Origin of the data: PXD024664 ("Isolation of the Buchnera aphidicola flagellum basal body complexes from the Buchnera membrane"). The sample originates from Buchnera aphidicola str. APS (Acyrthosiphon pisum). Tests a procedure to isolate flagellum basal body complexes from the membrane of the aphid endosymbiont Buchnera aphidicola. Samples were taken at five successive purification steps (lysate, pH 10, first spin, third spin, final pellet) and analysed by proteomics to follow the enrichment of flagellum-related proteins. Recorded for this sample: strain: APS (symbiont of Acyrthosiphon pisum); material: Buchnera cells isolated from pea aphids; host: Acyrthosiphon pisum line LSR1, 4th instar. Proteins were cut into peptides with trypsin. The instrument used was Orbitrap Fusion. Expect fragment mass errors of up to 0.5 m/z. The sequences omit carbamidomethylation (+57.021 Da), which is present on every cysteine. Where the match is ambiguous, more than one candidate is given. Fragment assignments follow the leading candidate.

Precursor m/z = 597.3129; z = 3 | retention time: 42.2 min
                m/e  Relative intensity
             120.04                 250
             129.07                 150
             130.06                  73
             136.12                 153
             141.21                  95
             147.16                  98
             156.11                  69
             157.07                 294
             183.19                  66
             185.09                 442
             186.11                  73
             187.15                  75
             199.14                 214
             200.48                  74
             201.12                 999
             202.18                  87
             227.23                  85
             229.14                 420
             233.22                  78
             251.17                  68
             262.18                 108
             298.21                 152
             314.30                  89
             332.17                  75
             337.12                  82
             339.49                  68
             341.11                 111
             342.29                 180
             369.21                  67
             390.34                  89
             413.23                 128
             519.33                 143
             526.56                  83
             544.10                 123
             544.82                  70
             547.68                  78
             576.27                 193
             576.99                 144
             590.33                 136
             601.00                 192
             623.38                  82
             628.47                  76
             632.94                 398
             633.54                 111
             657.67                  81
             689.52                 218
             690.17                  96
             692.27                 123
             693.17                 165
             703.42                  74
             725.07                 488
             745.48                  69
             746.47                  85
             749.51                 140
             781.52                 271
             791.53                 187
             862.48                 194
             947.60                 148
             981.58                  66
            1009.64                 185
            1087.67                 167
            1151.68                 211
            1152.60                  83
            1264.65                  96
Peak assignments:
147.16: y1
201.12: a2
229.14: b2
262.18: y2
314.30: a3
342.29: b3
390.34: y3
413.23: b4 or b8-H2O 2+
519.33: y4
526.56: b5
547.68: y9 2+
576.27: y10 2+
590.33: y5
601.00: b11 2+
632.94: y11 2+
689.52: y12 2+
703.42: y6
725.07: y13 2+
781.52: y14 2+
947.60: y8
1087.67: b10
1151.68: y10
1152.60: y10 M+1
1264.65: y11
Interpretation: DIIAILGM(+15.99)DELAEKDK
Match confidence: secure
Also possible: none close
Mods: oxidation on M8 | Explained intensity: 51% | Bond coverage: 13 of 15 | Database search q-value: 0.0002 | From protein: ATP synthase subunit beta (atpD, P57124) | Observed mass: 1788.917 Da | Residues the ladder does not order: D1-I2, D9-E10